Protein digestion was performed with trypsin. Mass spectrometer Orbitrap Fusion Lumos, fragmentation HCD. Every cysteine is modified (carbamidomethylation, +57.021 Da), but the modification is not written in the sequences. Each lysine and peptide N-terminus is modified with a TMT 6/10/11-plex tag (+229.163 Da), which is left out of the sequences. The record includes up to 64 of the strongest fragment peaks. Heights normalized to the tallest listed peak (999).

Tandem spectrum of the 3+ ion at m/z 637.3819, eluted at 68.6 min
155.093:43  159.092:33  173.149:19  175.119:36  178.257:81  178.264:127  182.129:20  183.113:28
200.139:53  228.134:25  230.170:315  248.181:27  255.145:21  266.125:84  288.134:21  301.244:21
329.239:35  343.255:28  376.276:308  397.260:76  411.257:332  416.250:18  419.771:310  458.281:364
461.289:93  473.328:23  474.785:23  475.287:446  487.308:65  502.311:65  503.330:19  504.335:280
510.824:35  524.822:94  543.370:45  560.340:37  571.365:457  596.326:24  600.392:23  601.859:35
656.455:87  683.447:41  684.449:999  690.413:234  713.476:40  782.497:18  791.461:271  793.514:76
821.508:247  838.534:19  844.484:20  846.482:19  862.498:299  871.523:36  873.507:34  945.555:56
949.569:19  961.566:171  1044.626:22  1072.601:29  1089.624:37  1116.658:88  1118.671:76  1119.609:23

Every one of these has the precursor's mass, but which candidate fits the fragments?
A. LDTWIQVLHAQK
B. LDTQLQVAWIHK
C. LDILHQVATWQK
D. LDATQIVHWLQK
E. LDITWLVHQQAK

The peptide is LDILHQVATWQK (C). For the b and y ions, the match counts are 4 for A, 3 for B, 17 for C, 5 for D and 4 for E.

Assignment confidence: near certain
Peak annotations: 684.449 = b4 | 571.365 = b3 | 475.287 = b6^2 | 458.281 = b2 | 411.257 = b5^2 | 230.170 = intact tag | 376.276 = y1 | 862.498 = y5 | 504.335 = y2 | 791.461 = y4 | 821.508 = b5 | 690.413 = y3 | 961.566 = y6 | 524.822 = b7^2 | 656.455 = a4 | 266.125 = int(HQ) | 793.514 = a5 | 487.308 = y2-NH3 | 200.139 = int(QV-CO) | 543.370 = a3 | 1089.624 = y7 | 560.340 = b8^2 | 601.859 = b9-H2O^2 | 159.092 = W immonium | 1072.601 = y7-NH3 | 343.255 = b1 | 228.134 = int(QV) | 288.134 = int(TW) | 844.484 = y5-H2O | 949.569 = b6